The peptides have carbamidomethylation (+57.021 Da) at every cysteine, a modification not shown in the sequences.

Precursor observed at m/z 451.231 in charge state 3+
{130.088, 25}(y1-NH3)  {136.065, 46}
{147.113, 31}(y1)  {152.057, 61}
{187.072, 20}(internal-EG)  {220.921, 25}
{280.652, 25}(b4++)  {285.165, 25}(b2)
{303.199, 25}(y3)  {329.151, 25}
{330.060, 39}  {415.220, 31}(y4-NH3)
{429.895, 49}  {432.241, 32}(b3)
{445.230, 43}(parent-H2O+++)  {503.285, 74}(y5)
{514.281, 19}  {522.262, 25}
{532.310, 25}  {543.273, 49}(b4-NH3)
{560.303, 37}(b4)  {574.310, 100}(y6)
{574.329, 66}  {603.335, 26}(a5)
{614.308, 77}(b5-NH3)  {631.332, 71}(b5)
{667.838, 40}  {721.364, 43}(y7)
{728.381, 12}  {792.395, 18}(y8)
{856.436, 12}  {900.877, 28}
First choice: QRFQAM(ox)AAEGVK
Reliability: 99%
Could also be: none found
Formula: C57H94N18O18S
Calculated monoisotopic mass: 1350.6714 Da
Cleavages seen: 8 of 11
Measured neutral mass: 1350.671 Da

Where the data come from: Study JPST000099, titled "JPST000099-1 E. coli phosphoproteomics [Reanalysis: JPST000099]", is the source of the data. Source species: Escherichia coli. Experimental condition: extract: phosphopeptide enrichment. The digesting enzyme was trypsin. MS instrument: TripleTOF 5600.